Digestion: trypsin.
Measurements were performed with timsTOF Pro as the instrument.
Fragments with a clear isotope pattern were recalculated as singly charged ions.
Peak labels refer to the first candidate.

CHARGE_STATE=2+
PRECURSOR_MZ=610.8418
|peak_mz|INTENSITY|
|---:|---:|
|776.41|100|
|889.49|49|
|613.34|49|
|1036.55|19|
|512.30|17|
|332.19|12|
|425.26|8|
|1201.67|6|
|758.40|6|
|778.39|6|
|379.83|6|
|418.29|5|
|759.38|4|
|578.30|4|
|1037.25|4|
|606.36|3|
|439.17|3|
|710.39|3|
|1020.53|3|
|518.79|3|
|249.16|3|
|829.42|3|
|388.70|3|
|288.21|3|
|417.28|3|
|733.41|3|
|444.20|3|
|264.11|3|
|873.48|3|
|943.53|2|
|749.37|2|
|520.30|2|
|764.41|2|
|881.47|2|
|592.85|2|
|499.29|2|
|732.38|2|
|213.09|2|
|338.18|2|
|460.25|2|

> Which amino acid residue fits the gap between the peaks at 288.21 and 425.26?
Spacing 137.05 -> histidine (H), residue mass 137.06.

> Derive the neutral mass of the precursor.
The neutral mass is 1219.669 Da, from (m/z − 1.00728) × 2.

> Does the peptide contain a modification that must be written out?
No, nothing to report.

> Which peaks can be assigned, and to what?
288.21 y2, 332.19 b3, 338.18 int. SHL, 388.70 y6^2, 425.26 y3, 512.30 y4, 518.79 y8^2, 613.34 y5, 758.40 y6-H2O, 759.38 y6-NH3, 776.41 y6, 889.49 y7, 1036.55 y8

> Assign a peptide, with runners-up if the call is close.
ALFLYTSHLR, probability 99%

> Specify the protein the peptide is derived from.
Antiviral innate immune response receptor RIG-I (RIGI, O95786), residues 537 to 546.

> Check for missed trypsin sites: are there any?
Missed cleavages: none.